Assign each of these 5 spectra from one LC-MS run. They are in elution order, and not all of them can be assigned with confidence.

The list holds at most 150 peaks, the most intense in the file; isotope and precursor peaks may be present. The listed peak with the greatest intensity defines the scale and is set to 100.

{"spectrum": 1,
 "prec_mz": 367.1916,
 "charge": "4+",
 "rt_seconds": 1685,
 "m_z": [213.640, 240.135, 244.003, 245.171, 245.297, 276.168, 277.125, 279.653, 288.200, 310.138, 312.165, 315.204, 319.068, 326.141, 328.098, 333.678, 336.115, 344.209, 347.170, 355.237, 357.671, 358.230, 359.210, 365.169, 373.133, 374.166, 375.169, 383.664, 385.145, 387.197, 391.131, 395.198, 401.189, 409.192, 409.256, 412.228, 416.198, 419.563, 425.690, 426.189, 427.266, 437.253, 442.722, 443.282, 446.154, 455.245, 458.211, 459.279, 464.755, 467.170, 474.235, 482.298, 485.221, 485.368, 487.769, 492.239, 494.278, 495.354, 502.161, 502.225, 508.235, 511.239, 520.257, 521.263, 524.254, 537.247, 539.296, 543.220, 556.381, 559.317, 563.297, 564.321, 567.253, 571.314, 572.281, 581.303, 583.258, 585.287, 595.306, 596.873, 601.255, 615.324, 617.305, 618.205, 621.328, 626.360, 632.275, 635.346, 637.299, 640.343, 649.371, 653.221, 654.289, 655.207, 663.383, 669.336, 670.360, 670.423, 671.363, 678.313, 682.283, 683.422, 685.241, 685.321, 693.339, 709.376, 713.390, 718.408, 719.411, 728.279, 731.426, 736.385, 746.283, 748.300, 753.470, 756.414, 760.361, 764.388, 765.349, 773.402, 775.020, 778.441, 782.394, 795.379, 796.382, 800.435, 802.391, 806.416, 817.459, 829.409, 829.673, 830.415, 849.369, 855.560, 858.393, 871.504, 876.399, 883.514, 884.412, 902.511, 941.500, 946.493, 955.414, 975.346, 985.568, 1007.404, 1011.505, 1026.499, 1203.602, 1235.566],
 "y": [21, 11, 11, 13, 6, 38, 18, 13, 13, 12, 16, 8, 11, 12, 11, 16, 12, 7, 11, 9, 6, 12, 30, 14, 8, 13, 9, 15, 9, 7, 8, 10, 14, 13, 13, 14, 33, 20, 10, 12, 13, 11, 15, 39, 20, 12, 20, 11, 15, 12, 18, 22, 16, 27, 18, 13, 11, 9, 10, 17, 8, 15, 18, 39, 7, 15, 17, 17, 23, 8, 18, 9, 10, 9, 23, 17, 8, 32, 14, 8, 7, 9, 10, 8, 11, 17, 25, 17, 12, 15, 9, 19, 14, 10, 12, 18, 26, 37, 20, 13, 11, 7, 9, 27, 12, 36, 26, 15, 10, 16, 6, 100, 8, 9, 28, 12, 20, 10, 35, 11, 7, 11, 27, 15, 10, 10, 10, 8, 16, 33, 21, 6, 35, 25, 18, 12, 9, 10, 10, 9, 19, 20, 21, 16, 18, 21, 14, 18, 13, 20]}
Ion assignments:
mz,ion
315.204,y(3) +APK
556.381,y(5) +IK
670.423,y(6) +N
817.459,y(7) +M(ox)
946.493,y(8) +E
276.168,b(2) +FK
520.257,b(4) +M(ox)P
213.640,y(4)-17(2+)
800.435,y(7)-17
632.275,b(5)-17
Likeliest peptide: FKM(ox)PEM(ox)NIKAPK (confidence 90%)
Share of listed intensity explained: 9%
Protein match: Neuroblast differentiation-associated protein AHNAK (AHNAK, Q09666)

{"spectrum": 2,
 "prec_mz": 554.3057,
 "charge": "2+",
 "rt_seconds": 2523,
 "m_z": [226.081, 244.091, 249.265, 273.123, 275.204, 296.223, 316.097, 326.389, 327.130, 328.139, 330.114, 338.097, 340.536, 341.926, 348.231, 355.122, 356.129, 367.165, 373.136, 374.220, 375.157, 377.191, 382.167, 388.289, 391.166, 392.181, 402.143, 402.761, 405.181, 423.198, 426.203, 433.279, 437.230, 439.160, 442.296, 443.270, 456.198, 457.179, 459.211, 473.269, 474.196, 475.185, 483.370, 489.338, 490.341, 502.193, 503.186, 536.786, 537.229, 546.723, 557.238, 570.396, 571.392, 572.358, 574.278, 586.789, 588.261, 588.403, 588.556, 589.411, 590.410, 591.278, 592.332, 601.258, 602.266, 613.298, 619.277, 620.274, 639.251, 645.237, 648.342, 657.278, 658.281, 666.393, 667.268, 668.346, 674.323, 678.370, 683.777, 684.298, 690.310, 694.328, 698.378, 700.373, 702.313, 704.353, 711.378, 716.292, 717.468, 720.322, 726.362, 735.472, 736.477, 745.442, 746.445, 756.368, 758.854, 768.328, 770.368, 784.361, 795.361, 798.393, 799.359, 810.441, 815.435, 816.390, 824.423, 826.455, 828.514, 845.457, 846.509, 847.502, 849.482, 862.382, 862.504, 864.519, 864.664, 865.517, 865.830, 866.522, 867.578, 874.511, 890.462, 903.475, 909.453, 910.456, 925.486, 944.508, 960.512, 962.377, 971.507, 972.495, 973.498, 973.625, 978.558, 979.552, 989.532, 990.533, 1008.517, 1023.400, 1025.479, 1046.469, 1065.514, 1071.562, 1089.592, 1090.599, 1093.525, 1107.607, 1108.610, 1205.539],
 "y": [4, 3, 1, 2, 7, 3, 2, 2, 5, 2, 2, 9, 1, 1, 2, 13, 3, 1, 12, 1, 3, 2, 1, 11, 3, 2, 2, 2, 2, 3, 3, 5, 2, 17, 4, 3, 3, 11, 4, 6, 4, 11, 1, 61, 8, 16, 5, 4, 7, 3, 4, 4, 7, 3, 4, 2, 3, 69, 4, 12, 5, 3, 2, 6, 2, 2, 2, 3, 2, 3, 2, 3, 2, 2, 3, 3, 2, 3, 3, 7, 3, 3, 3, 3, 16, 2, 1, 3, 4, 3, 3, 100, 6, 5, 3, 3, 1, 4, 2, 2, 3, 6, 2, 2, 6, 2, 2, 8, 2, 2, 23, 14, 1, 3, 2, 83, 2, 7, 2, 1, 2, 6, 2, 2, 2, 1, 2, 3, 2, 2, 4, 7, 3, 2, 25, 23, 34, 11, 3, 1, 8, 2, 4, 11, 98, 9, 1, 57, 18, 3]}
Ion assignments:
mz,ion
489.338,y(4)
588.403,y(5) +V
735.472,y(6) +F
864.519,y(7) +E
244.091,b(2) +DQ
373.136,b(3) +E
619.277,b(5) +FV
570.396,y(5)-18
571.392,y(5)-17
717.468,y(6)-18
846.509,y(7)-18
847.502,y(7)-17
226.081,b(2)-18
355.122,b(3)-18
502.193,b(4)-18
503.186,b(4)-17
601.258,b(5)-18
591.278,a(5)
1107.607,precursor
356.129,b(3)-18 13C
490.341,y(4) 13C
589.411,y(5) 13C
590.410,y(5) 13C2
602.266,b(5)-18 13C
736.477,y(6) 13C
865.517,y(7) 13C
866.522,y(7) 13C2
1108.610,precursor 13C
Likeliest peptide: DQEFVLKTK (confidence 70%); alternatively DQEVFLKTK (confidence 5%)
Two adjacent residues could be the other way round.

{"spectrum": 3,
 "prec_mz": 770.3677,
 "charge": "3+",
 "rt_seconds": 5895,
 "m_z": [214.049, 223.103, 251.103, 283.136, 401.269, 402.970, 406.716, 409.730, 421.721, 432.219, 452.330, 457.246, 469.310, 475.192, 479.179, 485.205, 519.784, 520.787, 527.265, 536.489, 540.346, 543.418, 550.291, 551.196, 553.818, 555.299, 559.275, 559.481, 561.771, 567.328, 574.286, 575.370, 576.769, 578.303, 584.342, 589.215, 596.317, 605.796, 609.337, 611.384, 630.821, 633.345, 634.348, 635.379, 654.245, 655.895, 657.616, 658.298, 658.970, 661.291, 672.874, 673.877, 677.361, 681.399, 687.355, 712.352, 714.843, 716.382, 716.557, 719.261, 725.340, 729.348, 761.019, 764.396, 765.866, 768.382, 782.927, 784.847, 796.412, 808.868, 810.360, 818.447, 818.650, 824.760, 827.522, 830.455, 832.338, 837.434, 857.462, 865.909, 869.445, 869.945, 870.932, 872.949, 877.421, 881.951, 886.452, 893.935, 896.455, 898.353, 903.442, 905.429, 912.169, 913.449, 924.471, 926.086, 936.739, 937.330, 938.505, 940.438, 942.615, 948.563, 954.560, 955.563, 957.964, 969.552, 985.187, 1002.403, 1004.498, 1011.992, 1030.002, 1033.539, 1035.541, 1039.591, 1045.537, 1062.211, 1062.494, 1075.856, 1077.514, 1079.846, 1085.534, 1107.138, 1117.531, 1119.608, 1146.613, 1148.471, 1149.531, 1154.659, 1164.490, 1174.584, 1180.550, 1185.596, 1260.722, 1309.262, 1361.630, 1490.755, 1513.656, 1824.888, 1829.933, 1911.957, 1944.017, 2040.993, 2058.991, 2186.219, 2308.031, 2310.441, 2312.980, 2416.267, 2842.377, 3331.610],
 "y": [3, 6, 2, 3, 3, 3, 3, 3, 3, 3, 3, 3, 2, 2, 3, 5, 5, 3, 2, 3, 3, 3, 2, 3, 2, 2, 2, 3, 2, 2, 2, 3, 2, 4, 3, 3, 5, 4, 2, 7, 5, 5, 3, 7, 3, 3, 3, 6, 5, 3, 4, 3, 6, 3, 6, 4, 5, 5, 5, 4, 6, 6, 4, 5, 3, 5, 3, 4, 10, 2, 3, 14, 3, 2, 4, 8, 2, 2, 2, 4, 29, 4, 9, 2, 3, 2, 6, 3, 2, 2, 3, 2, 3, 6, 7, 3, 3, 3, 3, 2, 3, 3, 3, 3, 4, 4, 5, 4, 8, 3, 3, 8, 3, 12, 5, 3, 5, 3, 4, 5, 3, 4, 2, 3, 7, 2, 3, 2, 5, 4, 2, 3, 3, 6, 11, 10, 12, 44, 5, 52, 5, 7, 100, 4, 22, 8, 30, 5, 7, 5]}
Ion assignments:
mz,ion
818.447,y(7)
409.730,y(7)(2+)
1033.539,y(9) +SQ
1146.613,y(10) +I
869.445,y(15)(2+)
1824.888,y(16) +S
1911.957,y(17) +S
2058.991,y(18) +F
1030.002,y(18)(2+)
251.103,b(2) +SY
485.205,b(4) +FS
2040.993,y(18)-18
479.179,int(FTDD)
869.945,y(15)(2+) 13C
Likeliest peptide: SYFSSFTDDIISQPM(ox)LKGEK (confidence 90%)
Share of listed intensity explained: 32%
Protein match: Mitochondrial import receptor subunit TOM70 (TOMM70, O94826)
Location: 259-278

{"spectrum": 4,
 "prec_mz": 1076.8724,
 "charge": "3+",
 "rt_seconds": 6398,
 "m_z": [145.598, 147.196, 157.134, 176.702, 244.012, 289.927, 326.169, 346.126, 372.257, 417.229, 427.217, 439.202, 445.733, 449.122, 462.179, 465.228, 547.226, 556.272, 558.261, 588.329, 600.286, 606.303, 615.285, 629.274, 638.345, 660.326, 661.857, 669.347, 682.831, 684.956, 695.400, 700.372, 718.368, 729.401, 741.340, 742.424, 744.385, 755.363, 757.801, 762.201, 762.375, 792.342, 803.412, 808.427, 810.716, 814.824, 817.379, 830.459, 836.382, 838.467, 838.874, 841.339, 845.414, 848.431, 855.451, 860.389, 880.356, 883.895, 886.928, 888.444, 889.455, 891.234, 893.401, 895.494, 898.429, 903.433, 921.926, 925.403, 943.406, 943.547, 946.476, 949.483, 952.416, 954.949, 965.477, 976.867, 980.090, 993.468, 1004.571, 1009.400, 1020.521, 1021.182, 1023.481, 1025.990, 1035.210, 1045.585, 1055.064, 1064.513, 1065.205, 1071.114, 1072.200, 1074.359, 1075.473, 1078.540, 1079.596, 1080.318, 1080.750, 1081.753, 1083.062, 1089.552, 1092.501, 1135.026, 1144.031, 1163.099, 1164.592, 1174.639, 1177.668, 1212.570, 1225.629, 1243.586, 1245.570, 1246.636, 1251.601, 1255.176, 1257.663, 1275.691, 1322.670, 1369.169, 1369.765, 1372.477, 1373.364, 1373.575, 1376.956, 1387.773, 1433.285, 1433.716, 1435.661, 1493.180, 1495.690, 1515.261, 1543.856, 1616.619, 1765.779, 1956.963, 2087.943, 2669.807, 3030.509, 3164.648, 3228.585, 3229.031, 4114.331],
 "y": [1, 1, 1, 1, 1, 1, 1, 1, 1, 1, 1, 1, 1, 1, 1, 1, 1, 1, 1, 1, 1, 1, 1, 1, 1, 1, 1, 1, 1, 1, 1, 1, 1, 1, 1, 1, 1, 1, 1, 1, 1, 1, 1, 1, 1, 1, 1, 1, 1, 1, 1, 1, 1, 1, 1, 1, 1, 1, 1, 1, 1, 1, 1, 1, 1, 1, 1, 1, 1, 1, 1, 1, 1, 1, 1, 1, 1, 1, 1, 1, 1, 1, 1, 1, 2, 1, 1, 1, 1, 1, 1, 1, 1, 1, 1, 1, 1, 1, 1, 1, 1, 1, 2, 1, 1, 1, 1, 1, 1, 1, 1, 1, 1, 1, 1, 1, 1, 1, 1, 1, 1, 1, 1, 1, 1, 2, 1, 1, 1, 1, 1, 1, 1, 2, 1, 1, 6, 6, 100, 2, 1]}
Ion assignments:
mz,ion
372.257,y(3) +KPK
588.329,y(5) +TD
830.459,y(7) +IE
943.547,y(8) +I
1387.773,y(12)
803.412,y(14)(2+) +AM(ox)
889.455,y(16)(2+) +TA
1083.062,y(21)(2+)
1515.261,y(31)(2+)
993.468,b(11)
1064.513,b(12) +A
682.831,b(16)(2+)
1257.663,y(11)-17
1369.765,y(12)-18
744.385,b(8)-18
888.444,b(10)-18
1135.026,b(25)-17(2+)
Likeliest peptide: KAPGFGGFGSSAVSGGSTAAM(ox)ITETIIETDKPK (confidence 60%)

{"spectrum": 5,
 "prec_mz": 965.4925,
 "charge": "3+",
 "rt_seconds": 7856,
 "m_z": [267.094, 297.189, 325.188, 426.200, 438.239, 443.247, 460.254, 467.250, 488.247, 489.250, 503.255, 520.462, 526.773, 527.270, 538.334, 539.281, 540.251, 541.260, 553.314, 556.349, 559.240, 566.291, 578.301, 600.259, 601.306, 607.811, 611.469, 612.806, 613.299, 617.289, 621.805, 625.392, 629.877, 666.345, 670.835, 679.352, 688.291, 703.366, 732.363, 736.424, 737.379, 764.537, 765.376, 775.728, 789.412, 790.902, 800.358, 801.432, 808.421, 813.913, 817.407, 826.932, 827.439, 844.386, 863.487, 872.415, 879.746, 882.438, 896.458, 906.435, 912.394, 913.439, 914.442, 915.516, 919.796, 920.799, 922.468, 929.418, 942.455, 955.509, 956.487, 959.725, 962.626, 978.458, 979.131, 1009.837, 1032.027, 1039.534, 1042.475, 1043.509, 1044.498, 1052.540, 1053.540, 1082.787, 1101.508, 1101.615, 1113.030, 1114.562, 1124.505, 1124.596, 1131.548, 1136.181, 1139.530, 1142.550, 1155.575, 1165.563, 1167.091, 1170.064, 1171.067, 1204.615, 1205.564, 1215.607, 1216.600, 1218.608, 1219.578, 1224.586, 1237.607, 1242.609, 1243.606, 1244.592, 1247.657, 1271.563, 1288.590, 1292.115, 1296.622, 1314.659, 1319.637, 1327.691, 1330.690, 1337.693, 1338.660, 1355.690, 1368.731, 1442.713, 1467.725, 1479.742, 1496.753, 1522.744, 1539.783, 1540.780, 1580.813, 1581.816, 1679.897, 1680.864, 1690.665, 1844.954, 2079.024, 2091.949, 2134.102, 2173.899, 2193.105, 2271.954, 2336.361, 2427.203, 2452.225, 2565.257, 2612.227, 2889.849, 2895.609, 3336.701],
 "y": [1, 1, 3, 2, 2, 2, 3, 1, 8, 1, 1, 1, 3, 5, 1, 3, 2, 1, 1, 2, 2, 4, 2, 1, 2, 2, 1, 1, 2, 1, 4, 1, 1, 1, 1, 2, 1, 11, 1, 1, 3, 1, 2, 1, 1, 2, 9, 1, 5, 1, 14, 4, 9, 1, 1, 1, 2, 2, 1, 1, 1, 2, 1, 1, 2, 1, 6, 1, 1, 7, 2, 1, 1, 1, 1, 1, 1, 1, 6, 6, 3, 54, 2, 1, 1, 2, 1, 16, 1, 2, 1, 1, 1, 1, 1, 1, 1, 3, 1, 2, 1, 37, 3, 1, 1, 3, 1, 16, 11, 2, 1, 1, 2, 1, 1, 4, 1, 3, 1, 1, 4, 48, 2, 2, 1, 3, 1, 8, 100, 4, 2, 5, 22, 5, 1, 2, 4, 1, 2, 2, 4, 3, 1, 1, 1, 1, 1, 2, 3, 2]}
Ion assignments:
mz,ion
438.239,y(3) +YQK
666.345,y(5) +DL
737.379,y(6) +A
808.421,y(7) +A
1052.540,y(9) +PF
526.773,y(9)(2+)
1215.607,y(10) +Y
1314.659,y(11) +V
1442.713,y(12) +Q
1539.783,y(13) +P
826.932,y(14)(2+) +L
1039.534,y(18)(2+)
1170.064,y(20)(2+) +M(ox)N
2452.225,y(21) +L
443.247,b(4)
703.366,b(6) +LM(ox)
817.407,b(7) +N
1043.509,b(9) +PE
1114.562,b(10) +A
1242.609,b(11) +Q
1355.690,b(12) +L
1580.813,b(14) +PQ
1679.897,b(15) +V
1522.744,y(13)-17
882.438,y(15)-17(2+)
538.334,b(5)-18
896.458,b(8)-18
1224.586,b(11)-18
1337.693,b(12)-18
1338.660,b(12)-17
789.412,a(7)
1327.691,a(12)
325.188,int(PQV)
426.200,int(PEAQ)
488.247,int(PQVY)
503.255,int(LELM(ox))
539.281,int(PEAQL)
489.250,int(PQVY) 13C
1053.540,y(9) 13C
1216.600,y(10) 13C
1243.606,b(11) 13C
1540.780,y(13) 13C
Likeliest peptide: TVLELM(ox)NPEAQLPQVYPFAADLYQK (confidence 99%)
Share of listed intensity explained: 67%
Protein match: Ras GTPase-activating-like protein IQGAP1 (IQGAP1, P46940)
Location: 407-431

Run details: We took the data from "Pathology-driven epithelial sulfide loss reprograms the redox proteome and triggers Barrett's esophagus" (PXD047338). Sample source (organism): Homo sapiens. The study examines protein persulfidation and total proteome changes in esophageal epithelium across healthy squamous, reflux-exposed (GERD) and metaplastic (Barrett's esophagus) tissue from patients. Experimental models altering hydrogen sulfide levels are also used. Conditions of this sample: material: esophageal biopsy. Protease used: trypsin. Acquisition was done on timsTOF Pro 2.